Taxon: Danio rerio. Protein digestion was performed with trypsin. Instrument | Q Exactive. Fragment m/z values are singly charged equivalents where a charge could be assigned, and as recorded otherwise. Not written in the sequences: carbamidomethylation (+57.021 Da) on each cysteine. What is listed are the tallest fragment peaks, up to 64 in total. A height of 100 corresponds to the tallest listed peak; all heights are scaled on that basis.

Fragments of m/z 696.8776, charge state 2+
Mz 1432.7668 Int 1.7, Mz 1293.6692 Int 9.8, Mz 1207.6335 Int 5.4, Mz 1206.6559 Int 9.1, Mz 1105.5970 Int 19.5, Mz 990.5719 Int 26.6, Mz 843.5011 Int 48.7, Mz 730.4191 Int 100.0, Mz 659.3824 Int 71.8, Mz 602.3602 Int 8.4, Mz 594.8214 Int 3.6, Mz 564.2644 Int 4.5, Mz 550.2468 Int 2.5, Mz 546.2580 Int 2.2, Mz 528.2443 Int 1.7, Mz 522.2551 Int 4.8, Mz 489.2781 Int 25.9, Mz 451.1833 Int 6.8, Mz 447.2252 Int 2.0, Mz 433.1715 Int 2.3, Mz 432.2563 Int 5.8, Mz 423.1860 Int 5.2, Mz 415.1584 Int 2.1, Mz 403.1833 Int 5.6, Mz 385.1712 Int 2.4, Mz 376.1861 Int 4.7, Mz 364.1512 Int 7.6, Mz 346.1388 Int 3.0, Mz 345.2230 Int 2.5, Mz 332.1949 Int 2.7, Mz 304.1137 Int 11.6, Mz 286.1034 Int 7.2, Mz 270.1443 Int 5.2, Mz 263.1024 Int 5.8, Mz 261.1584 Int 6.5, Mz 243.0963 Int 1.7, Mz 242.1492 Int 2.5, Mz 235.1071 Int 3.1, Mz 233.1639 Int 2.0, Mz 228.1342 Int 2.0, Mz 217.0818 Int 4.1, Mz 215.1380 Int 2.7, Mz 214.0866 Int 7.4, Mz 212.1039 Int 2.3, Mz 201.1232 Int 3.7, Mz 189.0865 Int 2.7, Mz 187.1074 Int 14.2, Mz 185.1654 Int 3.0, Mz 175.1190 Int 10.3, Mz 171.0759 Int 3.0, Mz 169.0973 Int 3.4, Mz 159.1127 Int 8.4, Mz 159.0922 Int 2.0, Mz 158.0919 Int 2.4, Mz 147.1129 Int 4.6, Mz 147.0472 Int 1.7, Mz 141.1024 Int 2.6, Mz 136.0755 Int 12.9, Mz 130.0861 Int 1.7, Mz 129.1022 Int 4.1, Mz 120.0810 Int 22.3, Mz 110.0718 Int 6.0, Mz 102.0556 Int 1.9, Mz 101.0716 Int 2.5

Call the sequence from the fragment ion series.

Since the precursor at m/z 696.8776 has charge 2+, its neutral mass is 1391.741 Da.

y-ion series, C-terminus onward, starting at 19.018 (water plus a proton):
y1 175.1190: +156.1012 = R
y3 345.2230: +170.1040 = perhaps A + V, or G + L/I (order unknown)
y4 432.2563: +87.0333 = S
y5 489.2781: +57.0218 = G
y6 602.3602: +113.0821 = L/I
y7 659.3824: +57.0222 = G
y8 730.4191: +71.0367 = A
y9 843.5011: +113.0820 = L/I
y10 990.5719: +147.0708 = F
y11 1105.5970: +115.0251 = D
y12 1206.6559: +101.0589 = T
y13 1293.6692: +87.0133 = S
Mass difference, last y ion to MH+: 99.08 = V

Take a proton (1.007) as the start and read the b series from the N-terminus:
b2 187.1074: +186.1001 = perhaps S + V (order unknown)
b4 403.1833: +216.0759 = perhaps D + T, or E + S (order unknown)
b5 550.2468: +147.0635 = F

Reading, N- to C-terminus: VSTDFLAGLGS[170.1040]R (unresolved stretches are given as masses). Read L as L or I.

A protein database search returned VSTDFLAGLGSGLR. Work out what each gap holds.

170.1040: GL, 170.106 by calculation
The peptide's calculated mass is 1391.741 Da.

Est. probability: 99%
Peaks accounted for:
y1	175.1190
y3	345.2230
y4	432.2563
y5	489.2781
y6	602.3602
y7	659.3824
y8	730.4191
y9	843.5011
y10	990.5719
y11	1105.5970
y12	1206.6559
y13	1293.6692
b2	187.1074
b4	403.1833
b5	550.2468
y1-NH3	158.0919
y12-H2O++	594.8214
b2-H2O	169.0973
b3-H2O	270.1443
b4-H2O	385.1712
a2	159.1127
a5	522.2551
int. ST-H2O	171.0759
int. ST	189.0865
int. TD	217.0818
int. GLG	228.1342
int. FL-CO	233.1639
int. DF-CO	235.1071
int. LAG	242.1492
int. FL	261.1584
int. DF	263.1024
int. STD-H2O	286.1034
int. STD	304.1137
int. FLA	332.1949
int. TDF-H2O	346.1388
int. TDF	364.1512
int. DFL	376.1861
int. DFLA	447.2252
int. STDF	451.1833
imm(F)	120.0810